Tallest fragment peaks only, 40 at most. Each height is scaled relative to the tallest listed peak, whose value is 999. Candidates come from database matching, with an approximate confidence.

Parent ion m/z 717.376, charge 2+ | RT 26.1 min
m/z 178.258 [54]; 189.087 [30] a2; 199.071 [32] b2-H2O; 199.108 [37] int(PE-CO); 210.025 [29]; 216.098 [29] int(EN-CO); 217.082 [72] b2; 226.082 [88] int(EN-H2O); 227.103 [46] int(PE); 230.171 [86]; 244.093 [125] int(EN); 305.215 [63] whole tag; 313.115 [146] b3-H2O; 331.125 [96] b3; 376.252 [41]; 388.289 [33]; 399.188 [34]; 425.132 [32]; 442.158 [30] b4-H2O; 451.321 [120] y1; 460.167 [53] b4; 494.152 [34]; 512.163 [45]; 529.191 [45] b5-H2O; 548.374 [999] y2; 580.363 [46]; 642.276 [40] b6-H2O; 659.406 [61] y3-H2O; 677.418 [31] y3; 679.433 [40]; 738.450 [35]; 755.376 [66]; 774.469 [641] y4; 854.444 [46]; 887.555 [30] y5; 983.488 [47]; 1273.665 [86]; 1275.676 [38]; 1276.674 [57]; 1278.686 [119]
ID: SENESLPEPK[TMTpro] (firm, 99%)
PTMs: a TMTpro tag on K10
Elemental formula: C55[13C]7H101N13[15N]2O23
Intensity explained: 74%
Bond coverage: 8 of 9
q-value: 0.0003
Protein's organism: Mus musculus
Order not shown by the fragments: S1-E2

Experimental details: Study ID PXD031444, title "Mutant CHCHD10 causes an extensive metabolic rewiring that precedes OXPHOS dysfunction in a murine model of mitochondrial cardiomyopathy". Species sampled: Mus musculus. Experimental condition: material: heart. Protease used: trypsin. MS2 spectra: HCD, acquired on Orbitrap Fusion Lumos.